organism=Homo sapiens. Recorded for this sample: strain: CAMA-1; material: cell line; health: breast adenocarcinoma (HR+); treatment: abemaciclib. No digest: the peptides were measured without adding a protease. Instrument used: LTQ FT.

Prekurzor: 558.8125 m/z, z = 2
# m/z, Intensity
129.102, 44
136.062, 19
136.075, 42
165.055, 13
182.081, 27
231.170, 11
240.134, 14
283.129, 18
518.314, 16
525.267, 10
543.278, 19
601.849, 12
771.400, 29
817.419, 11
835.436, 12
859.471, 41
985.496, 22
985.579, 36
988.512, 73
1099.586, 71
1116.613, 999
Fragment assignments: 518.314 (y4), 859.471 (y7 +NQV), 988.512 (y8 +E), 240.134 (b2-H2O), 1116.613 (precursor)
Possible peptides: {"KENQVIVRM": "high"}
Modifications: none
Calculated mass: 1115.6121 Da
Cleavages seen: 3 of 8
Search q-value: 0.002
Protein: Epithelial splicing regulatory protein 1 (ESRP1, Q6NXG1)
Protein positions: 322-330
Observed mass: 1115.610 Da
Residues the ladder does not order: N3-V5, I6-M9